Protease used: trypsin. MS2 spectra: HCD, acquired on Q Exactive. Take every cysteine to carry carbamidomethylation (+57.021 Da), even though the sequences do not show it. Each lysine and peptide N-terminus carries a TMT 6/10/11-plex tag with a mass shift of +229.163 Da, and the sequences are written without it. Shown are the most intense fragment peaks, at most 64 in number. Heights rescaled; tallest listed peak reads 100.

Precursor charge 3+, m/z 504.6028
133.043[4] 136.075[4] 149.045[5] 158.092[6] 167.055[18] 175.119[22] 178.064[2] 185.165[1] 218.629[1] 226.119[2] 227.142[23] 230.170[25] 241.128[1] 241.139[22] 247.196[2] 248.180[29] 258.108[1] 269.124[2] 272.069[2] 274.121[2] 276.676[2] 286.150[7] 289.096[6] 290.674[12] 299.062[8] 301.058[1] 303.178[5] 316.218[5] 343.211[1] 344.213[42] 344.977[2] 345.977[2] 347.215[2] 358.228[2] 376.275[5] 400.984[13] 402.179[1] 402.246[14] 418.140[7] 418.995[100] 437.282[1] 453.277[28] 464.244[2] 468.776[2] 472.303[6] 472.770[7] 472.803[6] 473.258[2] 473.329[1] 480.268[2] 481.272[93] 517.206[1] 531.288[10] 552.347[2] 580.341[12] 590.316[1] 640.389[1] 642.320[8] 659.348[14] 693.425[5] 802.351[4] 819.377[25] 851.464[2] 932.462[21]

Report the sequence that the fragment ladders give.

With m/z 504.6028 and charge 3+, the precursor has a neutral mass of 1510.787 Da.

Take water plus a proton (19.018) as the start and read the y series from the C-terminus:
y1 175.119: +156.101 = R
y2 303.178: +128.059 = Q
y3 402.246: +99.068 = V
y4 531.288: +129.042 = E
y5 659.348: +128.060 = Q
y6 819.377: +160.029 = C(+57.02)
y7 932.462: +113.085 = L/I
Last y ion to whole peptide (MH+): 579.33 = an unresolved gap

b ladder as read from the N-terminus, with a proton (1.007) as the base:
b1 344.213: +343.206 = N with the terminal +229.16
b2 481.272: +137.059 = H
b3 580.341: +99.069 = V
b4 693.425: +113.084 = L/I

The matched peptide reads NHVLCQEVQR and has a calculated mass of 1510.788 Da. The steps do not tell L from I, so the letters chosen there are not shown by the ladders.

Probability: 99%
Labelled peaks: 175.12 is y1; 303.18 is y2; 402.25 is y3; 531.29 is y4; 659.35 is y5; 819.38 is y6; 932.46 is y7; 344.21 is b1; 481.27 is b2; 241.14 is b2^2; 580.34 is b3; 290.67 is b3^2; 693.43 is b4; 347.22 is b4^2; 158.09 is y1-NH3; 286.15 is y2-NH3; 642.32 is y5-NH3; 802.35 is y6-NH3; 464.24 is b2-NH3; 316.22 is a1; 453.28 is a2; 552.35 is a3; 258.11 is int. QE; 274.12 is int. LC; 289.10 is int. CQ; 402.18 is int. LCQ; 418.14 is int. CQE; 517.21 is int. CQEV; 133.04 is imm. C(cam); 230.17 is tag ion